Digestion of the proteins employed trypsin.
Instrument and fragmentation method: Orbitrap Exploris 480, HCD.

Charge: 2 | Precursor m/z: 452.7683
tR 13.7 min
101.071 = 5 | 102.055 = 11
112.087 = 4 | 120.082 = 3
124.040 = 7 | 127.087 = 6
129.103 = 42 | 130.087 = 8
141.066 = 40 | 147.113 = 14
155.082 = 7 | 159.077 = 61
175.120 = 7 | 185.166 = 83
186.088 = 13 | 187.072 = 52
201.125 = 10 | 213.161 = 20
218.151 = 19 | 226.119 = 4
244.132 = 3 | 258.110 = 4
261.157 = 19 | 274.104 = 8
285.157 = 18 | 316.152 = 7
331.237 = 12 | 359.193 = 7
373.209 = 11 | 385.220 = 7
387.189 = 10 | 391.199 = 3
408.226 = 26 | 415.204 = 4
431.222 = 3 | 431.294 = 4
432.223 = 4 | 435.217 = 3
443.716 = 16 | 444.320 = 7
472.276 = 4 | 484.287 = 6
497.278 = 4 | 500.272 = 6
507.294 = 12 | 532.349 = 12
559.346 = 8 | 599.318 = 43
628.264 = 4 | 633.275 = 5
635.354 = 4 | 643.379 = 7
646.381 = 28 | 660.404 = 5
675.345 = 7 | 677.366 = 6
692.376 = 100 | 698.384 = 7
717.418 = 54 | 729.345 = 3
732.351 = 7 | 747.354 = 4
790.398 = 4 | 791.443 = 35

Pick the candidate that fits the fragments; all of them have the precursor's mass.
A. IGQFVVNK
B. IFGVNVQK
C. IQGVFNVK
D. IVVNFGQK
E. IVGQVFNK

Answer: E
For the b and y ions, the match counts are 3 for A, 3 for B, 3 for C, 4 for D and 8 for E.

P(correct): 0.99
Ions assigned: imm(Q) = 101.071; imm(F) = 120.082; y_1-H2O = 129.103; y_1-NH3 = 130.087; y_1 = 147.113; a_2 = 185.166; b_2 = 213.161; y_2-NH3 = 244.132; y_2 = 261.157; internal-VGQ = 285.157; y_3-NH3 = 391.199; y_3 = 408.226; internal-GQVF = 432.223; y_4 = 507.294; y_5 = 635.354; y_6-NH3 = 675.345; y_6 = 692.376; y_7 = 791.443
Apparently also in the isolation window: GEASDLLAK (2+, m/z 452.24): b_2 = 187.072; y_2 = 218.151; b_3 = 258.110; y_3 = 331.237; y_4 = 444.320; y_5 = 559.346; y_6 = 646.381; y_7 = 717.418